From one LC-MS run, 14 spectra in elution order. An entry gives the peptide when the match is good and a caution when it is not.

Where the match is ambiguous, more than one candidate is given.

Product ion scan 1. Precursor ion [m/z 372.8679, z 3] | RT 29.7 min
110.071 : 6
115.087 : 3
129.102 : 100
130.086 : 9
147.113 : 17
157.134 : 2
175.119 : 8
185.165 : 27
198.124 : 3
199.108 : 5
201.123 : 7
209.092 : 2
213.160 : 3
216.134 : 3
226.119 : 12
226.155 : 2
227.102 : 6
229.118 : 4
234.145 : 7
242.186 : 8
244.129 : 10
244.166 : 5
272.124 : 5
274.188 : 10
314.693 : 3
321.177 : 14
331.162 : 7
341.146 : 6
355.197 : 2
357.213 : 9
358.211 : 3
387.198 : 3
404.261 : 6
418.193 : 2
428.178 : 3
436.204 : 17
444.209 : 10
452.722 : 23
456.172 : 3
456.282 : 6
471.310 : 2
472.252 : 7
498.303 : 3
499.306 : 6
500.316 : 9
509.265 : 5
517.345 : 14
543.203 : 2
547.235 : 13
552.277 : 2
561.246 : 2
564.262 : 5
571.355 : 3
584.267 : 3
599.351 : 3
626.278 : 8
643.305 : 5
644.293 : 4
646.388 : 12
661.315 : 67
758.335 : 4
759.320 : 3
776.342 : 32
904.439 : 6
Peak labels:
* 147.113 = y1
* 234.145 = y2
* 321.177 = y3
* 436.204 = y4
* 564.262 = y5
* 661.315 = y6
* 331.162 = y6(2+)
* 776.342 = y7
* 904.439 = y8
* 452.722 = y8(2+)
* 509.265 = y9(2+)
* 213.160 = b2
* 456.282 = b4
* 129.102 = y1-H2O
* 130.086 = y1-NH3
* 216.134 = y2-H2O
* 418.193 = y4-H2O
* 547.235 = y5-NH3
* 643.305 = y6-H2O
* 644.293 = y6-NH3
* 758.335 = y7-H2O
* 759.320 = y7-NH3
* 444.209 = y8-NH3(2+)
* 185.165 = a2
* 198.124 = internal PQ-CO
* 226.119 = internal PQ
* 242.186 = internal IK
* 244.129 = internal KD
* 341.146 = internal DPQ
* 357.213 = internal IKD
* 428.178 = internal PQDS
* 456.172 = internal DPQD
Rank 1: VIKDPQDSSK [confident]
Calculated monoisotopic mass: 1115.5823 Da; Precursor error: -0.3 ppm; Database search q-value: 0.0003; Neutral mass: 1115.582 Da; Residues whose order the peaks leave open: none

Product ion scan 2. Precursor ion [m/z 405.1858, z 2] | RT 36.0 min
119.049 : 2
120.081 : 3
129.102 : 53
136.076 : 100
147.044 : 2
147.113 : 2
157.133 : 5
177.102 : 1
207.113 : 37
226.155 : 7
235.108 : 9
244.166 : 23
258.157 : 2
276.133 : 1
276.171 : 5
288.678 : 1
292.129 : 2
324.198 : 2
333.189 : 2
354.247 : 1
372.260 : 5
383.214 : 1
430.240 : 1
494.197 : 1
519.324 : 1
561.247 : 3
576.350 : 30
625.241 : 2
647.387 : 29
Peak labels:
* 494.197 = y4
* 625.241 = y5
* 258.157 = y2-CH4SO
* 561.247 = y5-CH4SO
* 157.133 = a2
Rank 1: AIMGDM[+15.9949]R [likely]; or AIM[+15.9949]GDMR [unlikely]
The doubt is over which residue is modified.
Neutral mass: 808.357 Da
Likely interfering peptide: YAGFKPK, 2+, precursor 405.73. Ions: y1 147.113, b2 235.108, y2 244.166, b3 292.129, y3 372.260, y5 576.350, y6 647.387

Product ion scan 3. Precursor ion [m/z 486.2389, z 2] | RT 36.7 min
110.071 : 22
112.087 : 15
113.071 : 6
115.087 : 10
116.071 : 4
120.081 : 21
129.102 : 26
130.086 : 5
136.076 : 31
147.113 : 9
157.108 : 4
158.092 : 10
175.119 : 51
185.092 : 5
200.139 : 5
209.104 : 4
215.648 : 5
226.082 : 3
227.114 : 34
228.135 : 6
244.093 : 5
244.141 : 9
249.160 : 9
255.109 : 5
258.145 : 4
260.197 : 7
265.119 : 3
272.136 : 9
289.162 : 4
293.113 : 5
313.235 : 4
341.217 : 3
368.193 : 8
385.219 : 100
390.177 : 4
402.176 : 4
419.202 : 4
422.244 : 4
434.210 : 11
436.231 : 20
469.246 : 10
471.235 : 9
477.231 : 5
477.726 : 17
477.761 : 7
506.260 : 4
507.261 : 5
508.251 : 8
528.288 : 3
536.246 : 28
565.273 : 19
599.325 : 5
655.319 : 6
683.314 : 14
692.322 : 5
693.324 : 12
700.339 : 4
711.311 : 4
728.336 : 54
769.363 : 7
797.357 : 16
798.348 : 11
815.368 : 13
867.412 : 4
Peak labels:
* 175.119 = y1
* 289.162 = y2
* 436.231 = y3
* 565.273 = y4
* 728.336 = y5
* 244.141 = b2
* 536.246 = b4
* 683.314 = b5
* 797.357 = b6
* 157.108 = y1-H2O
* 158.092 = y1-NH3
* 272.136 = y2-NH3
* 419.202 = y3-NH3
* 711.311 = y5-NH3
* 867.412 = y6-NH3
* 434.210 = y6-NH3(2+)
* 227.114 = b2-NH3
* 390.177 = b3-NH3
* 508.251 = a4
* 655.319 = a5
* 769.363 = a6
* 477.231 = parent-H2O(2+)
* 477.726 = parent-NH3(2+)
* 265.119 = internal YE-CO
* 293.113 = internal YE
* 112.087 = imm R-NH3
* 120.081 = imm F
* 136.076 = imm Y
Rank 1: SRYEFNR [confident]
Calculated monoisotopic mass: 970.4621 Da; Precursor error: +1.2 ppm; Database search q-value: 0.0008; Neutral mass: 970.463 Da; Residues whose order the peaks leave open: S1-R2

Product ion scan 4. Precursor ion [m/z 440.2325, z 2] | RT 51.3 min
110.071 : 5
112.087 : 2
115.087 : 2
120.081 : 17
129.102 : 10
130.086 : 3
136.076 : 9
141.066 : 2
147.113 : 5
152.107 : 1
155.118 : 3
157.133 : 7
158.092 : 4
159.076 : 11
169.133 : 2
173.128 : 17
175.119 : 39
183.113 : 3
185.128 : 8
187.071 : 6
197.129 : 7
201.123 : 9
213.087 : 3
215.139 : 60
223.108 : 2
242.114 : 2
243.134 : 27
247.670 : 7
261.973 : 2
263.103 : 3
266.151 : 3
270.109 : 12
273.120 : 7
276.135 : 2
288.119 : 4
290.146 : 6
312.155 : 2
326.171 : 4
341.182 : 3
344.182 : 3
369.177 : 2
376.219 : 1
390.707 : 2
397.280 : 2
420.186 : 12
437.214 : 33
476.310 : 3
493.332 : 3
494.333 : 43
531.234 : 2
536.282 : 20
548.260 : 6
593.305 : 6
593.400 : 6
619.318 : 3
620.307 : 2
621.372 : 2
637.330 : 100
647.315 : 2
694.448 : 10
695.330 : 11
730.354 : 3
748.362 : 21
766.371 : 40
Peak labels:
* 175.119 = y1
* 290.146 = y2
* 437.214 = y3
* 536.282 = y4
* 637.330 = y5
* 766.371 = y6
* 243.134 = b2
* 344.182 = b3
* 158.092 = y1-NH3
* 273.120 = y2-NH3
* 420.186 = y3-NH3
* 619.318 = y5-H2O
* 620.307 = y5-NH3
* 748.362 = y6-H2O
* 326.171 = b3-H2O
* 215.139 = a2
* 173.128 = internal TV-CO
* 183.113 = internal TV-H2O
* 201.123 = internal TV
* 263.103 = internal FD
* 112.087 = imm R-NH3
* 120.081 = imm F
Rank 1: LETVFDR [confident]
Calculated monoisotopic mass: 878.4498 Da; Precursor error: +0.8 ppm; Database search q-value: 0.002; Neutral mass: 878.450 Da; Residues whose order the peaks leave open: none

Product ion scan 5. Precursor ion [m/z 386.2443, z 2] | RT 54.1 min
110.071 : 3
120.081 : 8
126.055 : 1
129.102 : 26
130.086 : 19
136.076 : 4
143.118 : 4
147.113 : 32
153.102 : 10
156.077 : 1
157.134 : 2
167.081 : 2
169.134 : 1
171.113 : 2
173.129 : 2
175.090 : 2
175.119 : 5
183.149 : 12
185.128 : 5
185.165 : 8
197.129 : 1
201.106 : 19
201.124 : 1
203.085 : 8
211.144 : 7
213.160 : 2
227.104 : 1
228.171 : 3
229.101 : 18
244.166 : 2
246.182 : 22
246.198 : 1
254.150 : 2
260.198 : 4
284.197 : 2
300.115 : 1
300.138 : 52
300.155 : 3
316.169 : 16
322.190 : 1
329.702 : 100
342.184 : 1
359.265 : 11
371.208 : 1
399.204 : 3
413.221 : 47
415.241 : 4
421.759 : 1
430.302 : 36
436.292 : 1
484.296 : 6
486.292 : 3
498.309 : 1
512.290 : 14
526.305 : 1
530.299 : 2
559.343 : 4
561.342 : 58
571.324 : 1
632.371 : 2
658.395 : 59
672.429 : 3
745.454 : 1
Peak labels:
* 147.113 = y1
* 246.182 = y2
* 359.265 = y3
* 430.302 = y4
* 561.342 = y5
* 658.395 = y6
* 329.702 = y6(2+)
* 211.144 = b2
* 342.184 = b3
* 413.221 = b4
* 526.305 = b5
* 129.102 = y1-H2O
* 130.086 = y1-NH3
* 228.171 = y2-H2O
* 183.149 = a2
* 498.309 = a5
* 157.134 = internal AL-CO
* 175.090 = internal MA-CO
* 185.128 = internal AL
* 185.165 = internal LV-CO
* 201.106 = internal PM-CO
* 203.085 = internal MA
* 213.160 = internal LV
* 229.101 = internal PM
* 284.197 = internal ALV
* 300.138 = internal PMA
* 316.169 = internal MAL
* 512.290 = internal PMALV
Rank 1: LPMALVK [possible]; or LPMAIVK [possible]
Leucine and isoleucine cannot be told apart here.
Neutral mass: 770.474 Da

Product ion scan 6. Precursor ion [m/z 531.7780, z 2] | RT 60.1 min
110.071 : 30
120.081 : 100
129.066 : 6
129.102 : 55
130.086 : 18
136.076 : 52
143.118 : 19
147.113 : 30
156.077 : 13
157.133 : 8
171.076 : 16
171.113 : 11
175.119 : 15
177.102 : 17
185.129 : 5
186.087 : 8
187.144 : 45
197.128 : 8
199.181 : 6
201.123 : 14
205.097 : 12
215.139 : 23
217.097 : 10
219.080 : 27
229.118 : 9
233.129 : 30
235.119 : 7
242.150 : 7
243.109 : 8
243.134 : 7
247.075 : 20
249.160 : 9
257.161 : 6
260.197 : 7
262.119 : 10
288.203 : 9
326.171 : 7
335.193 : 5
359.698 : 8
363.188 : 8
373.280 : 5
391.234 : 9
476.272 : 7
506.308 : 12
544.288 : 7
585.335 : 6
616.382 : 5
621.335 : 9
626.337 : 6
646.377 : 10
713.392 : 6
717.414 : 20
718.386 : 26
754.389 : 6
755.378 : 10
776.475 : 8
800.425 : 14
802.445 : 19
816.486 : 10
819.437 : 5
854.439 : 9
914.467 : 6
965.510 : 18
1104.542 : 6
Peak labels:
* 147.113 = y1
* 363.188 = y3
* 476.272 = y4
* 646.377 = y6
* 717.414 = y7
* 816.486 = y8
* 247.075 = b2
* 129.102 = y1-H2O
* 130.086 = y1-NH3
* 219.080 = a2
Rank 1: DMVAAVLSEK [confident]
Calculated monoisotopic mass: 1061.5427 Da; Precursor error: -1.2 ppm; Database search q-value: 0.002; Neutral mass: 1061.541 Da; Residues whose order the peaks leave open: D1-M2, A5-V6, S8-E9
Likely interfering peptide: ELTPDLAFR, 2+, precursor 531.29. Ions: y1 175.119, b2 243.134, y4 506.308, y5 621.335, y6 718.386, y7 819.437

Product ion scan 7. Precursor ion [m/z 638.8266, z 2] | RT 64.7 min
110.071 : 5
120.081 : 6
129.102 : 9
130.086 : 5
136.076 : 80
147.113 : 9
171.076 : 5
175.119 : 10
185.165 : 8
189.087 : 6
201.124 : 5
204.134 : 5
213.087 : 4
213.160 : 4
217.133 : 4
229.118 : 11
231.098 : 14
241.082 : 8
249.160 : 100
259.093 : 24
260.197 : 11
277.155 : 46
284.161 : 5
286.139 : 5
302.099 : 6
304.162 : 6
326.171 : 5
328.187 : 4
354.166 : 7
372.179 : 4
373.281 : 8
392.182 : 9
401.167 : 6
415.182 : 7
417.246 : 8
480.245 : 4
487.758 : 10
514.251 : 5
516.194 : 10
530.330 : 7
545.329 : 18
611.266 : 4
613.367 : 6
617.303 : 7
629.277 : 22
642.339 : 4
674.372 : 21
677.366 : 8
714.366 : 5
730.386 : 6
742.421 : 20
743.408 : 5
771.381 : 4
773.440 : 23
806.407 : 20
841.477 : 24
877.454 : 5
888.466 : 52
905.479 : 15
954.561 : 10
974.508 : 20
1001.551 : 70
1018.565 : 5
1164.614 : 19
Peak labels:
* 175.119 = y1
* 304.162 = y2
* 417.246 = y3
* 530.330 = y4
* 677.366 = y5
* 806.407 = y6
* 905.479 = y7
* 1018.565 = y8
* 259.093 = b2
* 372.179 = b3
* 613.367 = y5-CH4SO
* 841.477 = y7-CH4SO
* 954.561 = y8-CH4SO
* 241.082 = b2-H2O
* 354.166 = b3-H2O
* 231.098 = a2
Rank 1: EEIVEM[+15.9949]LLER [confident]
Calculated monoisotopic mass: 1275.6381 Da; Precursor error: +0.5 ppm; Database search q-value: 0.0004; Neutral mass: 1275.639 Da; Residues whose order the peaks leave open: none
Likely interfering peptide: IYLDVEGDIIK, 2+, precursor 639.35. Ions: y1 147.113, y2 260.197, b2 277.155, y3 373.281, y5 545.329, y6 674.372, y7 773.440, y8 888.466, y9 1001.551, y10 1164.614

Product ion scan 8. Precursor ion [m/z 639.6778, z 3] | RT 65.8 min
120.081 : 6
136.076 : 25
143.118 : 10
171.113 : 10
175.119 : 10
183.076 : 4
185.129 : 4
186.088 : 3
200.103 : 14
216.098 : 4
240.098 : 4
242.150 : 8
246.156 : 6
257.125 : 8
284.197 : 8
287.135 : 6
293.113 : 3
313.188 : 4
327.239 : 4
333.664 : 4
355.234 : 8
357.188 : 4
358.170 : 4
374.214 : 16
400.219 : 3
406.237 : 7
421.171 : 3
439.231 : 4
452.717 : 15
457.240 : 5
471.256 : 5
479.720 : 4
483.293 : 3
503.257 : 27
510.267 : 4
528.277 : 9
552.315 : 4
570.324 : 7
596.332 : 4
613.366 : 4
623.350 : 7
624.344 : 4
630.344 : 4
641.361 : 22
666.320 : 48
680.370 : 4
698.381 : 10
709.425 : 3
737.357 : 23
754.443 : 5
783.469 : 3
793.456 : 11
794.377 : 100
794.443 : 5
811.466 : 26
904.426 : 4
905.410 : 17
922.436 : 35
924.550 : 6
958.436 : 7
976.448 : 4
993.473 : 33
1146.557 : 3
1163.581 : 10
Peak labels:
* 175.119 = y1
* 246.156 = y2
* 374.214 = y3
* 503.257 = y4
* 666.320 = y5
* 333.664 = y5(2+)
* 737.357 = y6
* 794.377 = y7
* 922.436 = y8
* 993.473 = y9
* 1163.581 = y11
* 171.113 = b2
* 284.197 = b3
* 355.234 = b4
* 570.324 = b6
* 641.361 = b7
* 754.443 = b8
* 811.466 = b9
* 924.550 = b10
* 357.188 = y3-NH3
* 904.426 = y8-H2O
* 905.410 = y8-NH3
* 452.717 = y8-H2O(2+)
* 976.448 = y9-NH3
* 1146.557 = y11-NH3
* 552.315 = b6-H2O
* 623.350 = b7-H2O
* 793.456 = b9-H2O
* 794.443 = b9-NH3
* 143.118 = a2
* 327.239 = a4
* 613.366 = a7
* 783.469 = a9
* 185.129 = internal IA
* 186.088 = internal QG
* 200.103 = internal QA
* 216.098 = internal SQ
* 242.150 = internal GIA
* 257.125 = internal AQG
* 287.135 = internal ASQ
* 293.113 = internal YE
* 313.188 = internal QAL
* 358.170 = internal ASQA
* 400.219 = internal IASQ
* 421.171 = internal YEQ
* 136.076 = imm Y
Rank 1: IGIASQALGIAQGAYEQAR [confident]
Calculated monoisotopic mass: 1916.0116 Da; Precursor error: -0.0 ppm; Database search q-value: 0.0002; Neutral mass: 1916.012 Da; Residues whose order the peaks leave open: I1-G2, S5-Q6

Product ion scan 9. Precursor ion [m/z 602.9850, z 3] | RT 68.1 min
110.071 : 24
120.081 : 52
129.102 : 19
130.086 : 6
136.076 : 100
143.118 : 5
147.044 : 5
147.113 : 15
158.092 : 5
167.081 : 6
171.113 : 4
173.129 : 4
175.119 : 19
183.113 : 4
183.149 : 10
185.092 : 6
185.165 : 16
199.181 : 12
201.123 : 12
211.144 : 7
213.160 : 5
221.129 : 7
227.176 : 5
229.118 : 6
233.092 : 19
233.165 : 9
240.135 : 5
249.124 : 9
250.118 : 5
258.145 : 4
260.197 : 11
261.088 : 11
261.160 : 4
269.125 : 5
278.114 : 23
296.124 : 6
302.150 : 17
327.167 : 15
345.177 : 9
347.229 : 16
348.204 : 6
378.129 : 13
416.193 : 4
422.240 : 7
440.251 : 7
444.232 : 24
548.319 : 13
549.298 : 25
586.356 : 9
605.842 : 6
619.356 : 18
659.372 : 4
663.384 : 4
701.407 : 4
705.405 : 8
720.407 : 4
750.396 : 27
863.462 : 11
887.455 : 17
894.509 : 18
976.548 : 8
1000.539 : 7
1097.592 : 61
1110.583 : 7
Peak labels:
* 175.119 = y1
* 548.319 = y4
* 619.356 = y5
* 750.396 = y6
* 887.455 = y7
* 444.232 = y7(2+)
* 1000.539 = y8
* 1097.592 = y9
* 549.298 = y9(2+)
* 605.842 = y10(2+)
* 278.114 = b2
* 158.092 = y1-NH3
* 261.088 = b2-NH3
* 250.118 = a2
* 183.149 = internal IP-CO
* 211.144 = internal IP
* 221.129 = internal TF-CO
* 233.165 = internal FI-CO
* 249.124 = internal TF
* 261.160 = internal FI
* 348.204 = internal PLH
* 110.071 = imm H
* 120.081 = imm F
* 136.076 = imm Y
Rank 1: YNATFIPLHMAPYLR [confident]
Calculated monoisotopic mass: 1805.9287 Da; Precursor error: +2.5 ppm; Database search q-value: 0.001; Neutral mass: 1805.933 Da; Residues whose order the peaks leave open: Y1-N2, A3-F5, P12-L14

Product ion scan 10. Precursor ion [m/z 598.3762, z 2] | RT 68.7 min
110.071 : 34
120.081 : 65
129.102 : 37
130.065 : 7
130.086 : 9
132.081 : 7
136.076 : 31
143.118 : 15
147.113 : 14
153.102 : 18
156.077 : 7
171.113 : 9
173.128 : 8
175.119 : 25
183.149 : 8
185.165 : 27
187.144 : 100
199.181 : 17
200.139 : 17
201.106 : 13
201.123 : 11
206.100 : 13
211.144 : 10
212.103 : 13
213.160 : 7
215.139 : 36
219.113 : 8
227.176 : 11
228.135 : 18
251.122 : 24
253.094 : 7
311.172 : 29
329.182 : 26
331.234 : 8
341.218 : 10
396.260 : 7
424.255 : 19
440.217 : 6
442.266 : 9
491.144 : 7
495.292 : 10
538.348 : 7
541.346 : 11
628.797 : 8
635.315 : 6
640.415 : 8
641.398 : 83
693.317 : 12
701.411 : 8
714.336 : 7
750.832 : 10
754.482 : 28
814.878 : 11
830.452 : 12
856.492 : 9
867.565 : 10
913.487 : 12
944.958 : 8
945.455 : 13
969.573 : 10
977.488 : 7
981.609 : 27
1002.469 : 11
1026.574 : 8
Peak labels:
* 147.113 = y1
* 331.234 = y3
* 641.398 = y6
* 754.482 = y7
* 867.565 = y8
* 981.609 = y9
* 215.139 = b2
* 329.182 = b3
* 442.266 = b4
* 129.102 = y1-H2O
* 130.086 = y1-NH3
* 200.139 = y2-H2O
* 201.123 = y2-NH3
* 311.172 = b3-H2O
* 424.255 = b4-H2O
* 187.144 = a2
* 341.218 = internal LNL
* 495.292 = internal PNVLA
Rank 1: TLNLLPNVLAK [confident]
Calculated monoisotopic mass: 1194.7336 Da; Precursor error: +3.5 ppm; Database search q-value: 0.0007; Neutral mass: 1194.738 Da; Residues whose order the peaks leave open: T1-L2, P6-V8, L9-A10

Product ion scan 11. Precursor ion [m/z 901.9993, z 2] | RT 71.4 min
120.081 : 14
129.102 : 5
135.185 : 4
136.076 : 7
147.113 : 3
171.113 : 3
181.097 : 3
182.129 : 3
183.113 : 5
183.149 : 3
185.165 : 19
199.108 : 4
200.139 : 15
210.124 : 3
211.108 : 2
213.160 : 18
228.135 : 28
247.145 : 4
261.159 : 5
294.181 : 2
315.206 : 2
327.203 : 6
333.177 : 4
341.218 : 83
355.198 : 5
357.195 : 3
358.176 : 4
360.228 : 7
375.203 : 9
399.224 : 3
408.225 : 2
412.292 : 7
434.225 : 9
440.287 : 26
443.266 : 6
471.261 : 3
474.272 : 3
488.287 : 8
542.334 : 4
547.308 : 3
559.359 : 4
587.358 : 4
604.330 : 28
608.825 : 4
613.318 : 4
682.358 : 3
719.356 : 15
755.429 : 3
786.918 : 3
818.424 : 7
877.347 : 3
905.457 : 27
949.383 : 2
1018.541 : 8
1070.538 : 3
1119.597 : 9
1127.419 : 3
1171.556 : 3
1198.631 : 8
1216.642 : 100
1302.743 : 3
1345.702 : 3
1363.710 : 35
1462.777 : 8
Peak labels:
* 147.113 = y1
* 333.177 = y3
* 434.225 = y4
* 547.308 = y5
* 604.330 = y6
* 719.356 = y7
* 818.424 = y8
* 905.457 = y9
* 1018.541 = y10
* 1119.597 = y11
* 1216.642 = y12
* 608.825 = y12(2+)
* 1363.710 = y13
* 682.358 = y13(2+)
* 1462.777 = y14
* 213.160 = b2
* 341.218 = b3
* 440.287 = b4
* 587.358 = b5
* 129.102 = y1-H2O
* 1198.631 = y12-H2O
* 1345.702 = y13-H2O
* 786.918 = y15-H2O(2+)
* 185.165 = a2
* 412.292 = a4
* 559.359 = a5
* 171.113 = internal GL
* 181.097 = internal PT-H2O
* 199.108 = internal PT
* 200.139 = internal VQ-CO
* 228.135 = internal VQ
* 247.145 = internal VF
* 327.203 = internal VQV
* 375.203 = internal QVF
* 399.224 = internal PTIS
* 474.272 = internal VQVF
* 613.318 = internal PTISVD
* 120.081 = imm F
Rank 1: LVQVFPTISVDGLTGEK [confident]
Calculated monoisotopic mass: 1801.9826 Da; Precursor error: +0.8 ppm; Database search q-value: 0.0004; Neutral mass: 1801.984 Da; Residues whose order the peaks leave open: L1-V2, G15-E16

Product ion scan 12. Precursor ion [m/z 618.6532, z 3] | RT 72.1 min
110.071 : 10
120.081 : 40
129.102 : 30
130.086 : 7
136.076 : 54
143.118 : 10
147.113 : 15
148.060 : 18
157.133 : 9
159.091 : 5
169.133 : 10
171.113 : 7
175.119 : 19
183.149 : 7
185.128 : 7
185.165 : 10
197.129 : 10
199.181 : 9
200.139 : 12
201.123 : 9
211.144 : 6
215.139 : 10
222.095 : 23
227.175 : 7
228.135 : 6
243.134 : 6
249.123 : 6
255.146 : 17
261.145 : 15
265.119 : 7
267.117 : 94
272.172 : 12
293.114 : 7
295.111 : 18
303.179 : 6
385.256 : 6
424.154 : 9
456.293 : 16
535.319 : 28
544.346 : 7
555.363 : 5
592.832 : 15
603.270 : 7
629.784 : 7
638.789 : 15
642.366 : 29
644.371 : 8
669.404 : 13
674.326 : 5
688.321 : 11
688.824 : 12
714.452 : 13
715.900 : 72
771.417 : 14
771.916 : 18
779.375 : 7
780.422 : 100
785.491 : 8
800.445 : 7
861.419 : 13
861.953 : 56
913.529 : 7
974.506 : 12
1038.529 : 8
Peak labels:
* 175.119 = y1
* 272.172 = y2
* 385.256 = y3
* 456.293 = y4
* 555.363 = y5
* 669.404 = y6
* 800.445 = y7
* 913.529 = y8
* 535.319 = y9(2+)
* 592.832 = y10(2+)
* 642.366 = y11(2+)
* 715.900 = y12(2+)
* 780.422 = y13(2+)
* 861.953 = y14(2+)
* 295.111 = b2
* 424.154 = b3
* 255.146 = y2-NH3
* 771.417 = y13-H2O(2+)
* 771.916 = y13-NH3(2+)
* 267.117 = a2
* 143.118 = internal VA-CO
* 157.133 = internal AL-CO
* 171.113 = internal VA
* 183.149 = internal LP-CO
* 185.128 = internal AL
* 211.144 = internal LP
* 265.119 = internal YE-CO
* 293.114 = internal YE
* 120.081 = imm F
* 136.076 = imm Y
Rank 1: MYEFVDRLMNVALPR [confident]
Calculated monoisotopic mass: 1852.9328 Da; Precursor error: +2.7 ppm; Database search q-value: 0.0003; Neutral mass: 1852.938 Da; Residues whose order the peaks leave open: none

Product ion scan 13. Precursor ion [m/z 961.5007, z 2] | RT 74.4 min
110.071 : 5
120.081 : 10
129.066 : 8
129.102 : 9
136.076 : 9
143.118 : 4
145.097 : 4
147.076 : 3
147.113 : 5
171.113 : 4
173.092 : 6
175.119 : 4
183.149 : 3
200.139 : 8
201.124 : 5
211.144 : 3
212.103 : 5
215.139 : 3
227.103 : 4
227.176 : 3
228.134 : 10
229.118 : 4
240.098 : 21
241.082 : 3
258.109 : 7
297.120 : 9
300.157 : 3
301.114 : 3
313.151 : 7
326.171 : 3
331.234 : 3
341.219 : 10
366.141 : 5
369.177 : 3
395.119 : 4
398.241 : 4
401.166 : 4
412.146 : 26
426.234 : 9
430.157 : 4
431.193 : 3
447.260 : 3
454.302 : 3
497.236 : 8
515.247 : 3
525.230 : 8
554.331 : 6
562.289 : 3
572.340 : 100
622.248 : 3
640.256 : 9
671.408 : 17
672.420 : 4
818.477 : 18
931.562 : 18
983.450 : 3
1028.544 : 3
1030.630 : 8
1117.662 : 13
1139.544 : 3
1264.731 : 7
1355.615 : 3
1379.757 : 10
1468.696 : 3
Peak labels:
* 147.113 = y1
* 331.234 = y3
* 572.340 = y6
* 671.408 = y7
* 818.477 = y8
* 931.562 = y9
* 1030.630 = y10
* 1117.662 = y11
* 1264.731 = y12
* 1379.757 = y13
* 258.109 = b2
* 430.157 = b4
* 129.102 = y1-H2O
* 554.331 = y6-H2O
* 240.098 = b2-H2O
* 241.082 = b2-NH3
* 297.120 = b3-H2O
* 412.146 = b4-H2O
* 525.230 = b5-H2O
* 640.256 = b6-H2O
* 201.124 = internal DI-CO
* 229.118 = internal DI
* 301.114 = internal QGD
* 313.151 = internal PGSA
* 401.166 = internal GDID
* 426.234 = internal PGSAL
* 447.260 = internal FSVI
* 120.081 = imm F
Rank 1: EQGDIDFSVIFVPGSALK [confident]
Calculated monoisotopic mass: 1920.9833 Da; Precursor error: +1.8 ppm; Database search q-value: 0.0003; Neutral mass: 1920.987 Da; Residues whose order the peaks leave open: E1-Q2, G3-D4, P13-S15, A16-L17
Likely interfering peptide: NILIITDGVFSMDGDIAK, 2+, precursor 961.50. Ions: b2 228.134, b3 341.219, b4 454.302, y9 983.450, y11 1139.544, y13 1355.615, y14 1468.696

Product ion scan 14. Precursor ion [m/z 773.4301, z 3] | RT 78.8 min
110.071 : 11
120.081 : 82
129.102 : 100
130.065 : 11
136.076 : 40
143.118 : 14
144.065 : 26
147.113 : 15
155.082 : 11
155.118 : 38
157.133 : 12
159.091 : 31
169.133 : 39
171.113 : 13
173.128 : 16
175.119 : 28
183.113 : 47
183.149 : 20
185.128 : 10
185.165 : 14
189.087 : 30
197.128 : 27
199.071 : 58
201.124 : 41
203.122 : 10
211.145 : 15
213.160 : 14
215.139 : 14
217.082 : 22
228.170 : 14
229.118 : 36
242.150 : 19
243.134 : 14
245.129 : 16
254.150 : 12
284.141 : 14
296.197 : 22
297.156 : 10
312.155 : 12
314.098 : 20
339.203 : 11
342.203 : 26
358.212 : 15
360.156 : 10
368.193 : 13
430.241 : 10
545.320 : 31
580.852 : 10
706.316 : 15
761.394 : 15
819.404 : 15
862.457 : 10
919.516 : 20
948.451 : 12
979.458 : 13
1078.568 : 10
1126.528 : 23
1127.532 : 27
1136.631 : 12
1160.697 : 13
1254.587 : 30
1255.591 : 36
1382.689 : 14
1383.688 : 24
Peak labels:
* 147.113 = y1
* 1136.631 = y12
* 229.118 = b2
* 342.203 = b3
* 129.102 = y1-H2O
* 201.124 = a2
* 120.081 = imm F
Rank 1: DLIVIDPMLATGGSATAAITFLK [possible]
Neutral mass: 2317.268 Da

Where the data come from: Enzyme: trypsin. Spectra from Orbitrap Exploris 480, fragmentation method HCD.